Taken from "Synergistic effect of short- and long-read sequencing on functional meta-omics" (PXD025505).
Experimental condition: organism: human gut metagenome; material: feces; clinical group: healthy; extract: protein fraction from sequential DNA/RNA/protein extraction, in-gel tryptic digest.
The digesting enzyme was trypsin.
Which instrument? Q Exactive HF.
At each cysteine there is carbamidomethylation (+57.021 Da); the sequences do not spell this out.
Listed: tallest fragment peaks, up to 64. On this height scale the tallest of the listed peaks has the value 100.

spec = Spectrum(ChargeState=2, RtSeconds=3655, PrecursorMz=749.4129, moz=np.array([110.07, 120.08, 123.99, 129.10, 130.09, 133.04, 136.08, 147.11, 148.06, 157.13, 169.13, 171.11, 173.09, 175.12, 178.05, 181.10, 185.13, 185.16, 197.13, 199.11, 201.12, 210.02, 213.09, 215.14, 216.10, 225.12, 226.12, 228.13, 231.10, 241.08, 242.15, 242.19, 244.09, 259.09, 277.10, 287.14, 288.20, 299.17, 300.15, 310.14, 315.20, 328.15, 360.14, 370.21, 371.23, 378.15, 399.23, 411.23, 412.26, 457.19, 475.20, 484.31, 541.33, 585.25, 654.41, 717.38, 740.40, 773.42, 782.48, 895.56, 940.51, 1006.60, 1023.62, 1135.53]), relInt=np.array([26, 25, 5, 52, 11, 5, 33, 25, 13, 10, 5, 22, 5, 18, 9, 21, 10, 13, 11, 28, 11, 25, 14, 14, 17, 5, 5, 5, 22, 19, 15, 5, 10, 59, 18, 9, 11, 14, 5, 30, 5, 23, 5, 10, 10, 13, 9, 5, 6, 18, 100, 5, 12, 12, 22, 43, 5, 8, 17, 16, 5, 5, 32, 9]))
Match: LKELGLQLQPTEE
Probability: 0.99
Modified residues: none
Monoisotopic mass: 1496.8086 Da
Intensity explained: 43%
Cleavages seen: 11 of 12
Precursor neutral mass: 1496.811 Da
Residues whose order the peaks leave open: L1-K2
Annotation: y1 at 148.06, y2 at 277.10, y3 at 378.15, y4 at 475.20, b2 at 242.19, b3 at 371.23, b4 at 484.31, b5 at 541.33, b6 at 654.41, b7 at 782.48, b8 at 895.56, b9 at 1023.62, y2-H2O at 259.09, y3-H2O at 360.14, y4-H2O at 457.19, y5-H2O at 585.25, b9-NH3 at 1006.60, p-H2O++ at 740.40, GLQ internal at 299.17, ELG internal at 300.15, PTE-H2O internal at 310.14, PTE internal at 328.15, QLQ internal at 370.21, LGLQ internal at 412.26